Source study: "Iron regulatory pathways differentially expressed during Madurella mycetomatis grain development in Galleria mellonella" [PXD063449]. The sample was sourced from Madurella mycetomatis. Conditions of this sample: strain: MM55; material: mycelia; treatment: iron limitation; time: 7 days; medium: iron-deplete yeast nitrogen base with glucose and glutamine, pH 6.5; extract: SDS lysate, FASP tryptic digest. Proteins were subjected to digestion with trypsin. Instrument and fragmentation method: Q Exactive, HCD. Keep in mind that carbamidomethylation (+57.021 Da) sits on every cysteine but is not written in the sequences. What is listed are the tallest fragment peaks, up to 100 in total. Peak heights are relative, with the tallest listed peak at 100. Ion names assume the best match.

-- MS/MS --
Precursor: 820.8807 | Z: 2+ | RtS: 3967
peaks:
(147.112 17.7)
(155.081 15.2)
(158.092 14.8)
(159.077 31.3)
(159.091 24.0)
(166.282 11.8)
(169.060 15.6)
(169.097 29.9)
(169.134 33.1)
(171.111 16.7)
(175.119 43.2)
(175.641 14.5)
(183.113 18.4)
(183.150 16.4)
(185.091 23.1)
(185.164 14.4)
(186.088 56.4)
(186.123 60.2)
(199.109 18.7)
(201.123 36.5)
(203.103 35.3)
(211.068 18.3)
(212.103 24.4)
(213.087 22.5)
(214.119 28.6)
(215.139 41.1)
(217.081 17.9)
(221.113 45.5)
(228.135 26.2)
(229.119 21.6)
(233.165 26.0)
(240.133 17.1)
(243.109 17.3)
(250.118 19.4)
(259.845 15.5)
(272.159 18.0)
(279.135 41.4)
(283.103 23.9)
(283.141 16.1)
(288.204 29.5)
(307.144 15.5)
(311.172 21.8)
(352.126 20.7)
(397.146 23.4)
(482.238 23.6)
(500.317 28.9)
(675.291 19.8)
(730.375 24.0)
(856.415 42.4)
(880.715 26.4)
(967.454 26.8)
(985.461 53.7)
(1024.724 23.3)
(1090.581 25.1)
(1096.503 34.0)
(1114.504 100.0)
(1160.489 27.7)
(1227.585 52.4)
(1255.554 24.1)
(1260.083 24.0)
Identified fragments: {"y1 +R": 175.119, "y2 +L": 288.204, "y6": 856.415, "y7 +E": 985.461, "y8 +E": 1114.504, "y9 +I": 1227.585, "b3 +GGQ": 243.109, "y1-NH3": 158.092, "y7-H2O": 967.454, "y8-H2O": 1096.503, "b4-NH3": 283.103, "b5-NH3": 397.146}
Best candidate: GGQGNIEEYFEELR
Certainty: near certain
Not ruled out: n/a
Mods: none
Precursor mass error: -0.6 ppm
Bonds covered: 7 of 13
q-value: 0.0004
Organism: Madurella mycetomatis
Observed mass: 1639.747 Da
Order not fixed by the main ion series: G1-Q3, G4-N5, Y9-E12